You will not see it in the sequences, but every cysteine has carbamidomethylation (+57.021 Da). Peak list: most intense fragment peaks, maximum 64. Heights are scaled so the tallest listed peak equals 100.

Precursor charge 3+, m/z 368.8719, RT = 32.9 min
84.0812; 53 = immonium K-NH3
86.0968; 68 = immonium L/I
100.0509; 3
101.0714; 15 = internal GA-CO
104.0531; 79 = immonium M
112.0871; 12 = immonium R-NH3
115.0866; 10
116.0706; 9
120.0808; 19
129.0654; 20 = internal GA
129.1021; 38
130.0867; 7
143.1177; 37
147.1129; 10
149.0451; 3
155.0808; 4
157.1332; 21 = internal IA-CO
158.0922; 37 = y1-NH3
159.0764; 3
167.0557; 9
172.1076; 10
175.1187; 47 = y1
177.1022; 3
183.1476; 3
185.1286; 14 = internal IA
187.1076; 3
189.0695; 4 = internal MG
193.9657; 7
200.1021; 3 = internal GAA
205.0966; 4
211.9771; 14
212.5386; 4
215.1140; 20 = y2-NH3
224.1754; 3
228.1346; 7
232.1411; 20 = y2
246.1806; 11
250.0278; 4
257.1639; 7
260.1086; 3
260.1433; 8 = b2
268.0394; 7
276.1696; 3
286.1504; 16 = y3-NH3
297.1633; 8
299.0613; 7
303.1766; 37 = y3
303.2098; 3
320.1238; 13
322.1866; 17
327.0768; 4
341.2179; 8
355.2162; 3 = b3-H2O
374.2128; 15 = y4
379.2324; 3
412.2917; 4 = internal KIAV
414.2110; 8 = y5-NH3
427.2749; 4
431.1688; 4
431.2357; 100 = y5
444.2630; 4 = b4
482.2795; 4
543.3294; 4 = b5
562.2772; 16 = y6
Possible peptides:
1. MKIAVMGAAGR [98%]
Molecular formula: C46H85N15O12S2
Cleavages seen: 8 of 10
Observed mass: 1103.594 Da

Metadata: In terms of species, the sample is from Hyphomicrobium sp. MC8b. The sample: strain: MC8b; material: cells; medium: mineral minimal medium; time: exponential phase; genome: PRJEB40967. Enzymatic digestion was performed using trypsin. Spectra from Q Exactive HF.